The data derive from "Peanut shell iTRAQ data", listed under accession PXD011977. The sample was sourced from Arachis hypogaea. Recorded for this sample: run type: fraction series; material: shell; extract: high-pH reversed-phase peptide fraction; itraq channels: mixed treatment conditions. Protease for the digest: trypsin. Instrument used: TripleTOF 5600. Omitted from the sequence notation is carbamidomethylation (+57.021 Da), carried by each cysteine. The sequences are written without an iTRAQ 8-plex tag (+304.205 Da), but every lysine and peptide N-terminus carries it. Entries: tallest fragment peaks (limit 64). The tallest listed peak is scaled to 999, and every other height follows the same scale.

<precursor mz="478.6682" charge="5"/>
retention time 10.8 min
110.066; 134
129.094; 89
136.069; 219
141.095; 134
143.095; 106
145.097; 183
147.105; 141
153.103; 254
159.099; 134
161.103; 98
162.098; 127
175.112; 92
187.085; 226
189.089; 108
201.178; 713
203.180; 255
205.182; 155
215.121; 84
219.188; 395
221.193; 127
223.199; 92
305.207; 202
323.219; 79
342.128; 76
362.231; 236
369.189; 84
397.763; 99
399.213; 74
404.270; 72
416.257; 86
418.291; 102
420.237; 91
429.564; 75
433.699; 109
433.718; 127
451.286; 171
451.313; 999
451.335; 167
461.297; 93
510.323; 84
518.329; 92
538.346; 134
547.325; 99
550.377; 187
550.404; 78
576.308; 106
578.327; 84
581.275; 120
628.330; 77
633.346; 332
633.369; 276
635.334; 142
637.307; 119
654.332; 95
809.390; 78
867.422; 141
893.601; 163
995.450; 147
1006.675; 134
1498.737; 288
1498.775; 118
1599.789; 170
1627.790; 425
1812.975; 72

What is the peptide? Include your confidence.
GVGDERPRDPDEVLVK (confidence 0.99)

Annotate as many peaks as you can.
- 451.31: y1+
- 550.38: y2+
- 362.23: b1+
- 461.30: b2+
- 518.33: b3+
- 633.35: b4+
- 429.56: b9+++
- 1498.74: b11+
- 1627.79: b12+
- 635.33: b9-NH3++
- 1599.79: a12+
- 342.13: PDE internal

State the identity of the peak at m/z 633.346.
m/z 633.346 represents b4+, namely the first 4 residues (GVGD), charge 1+.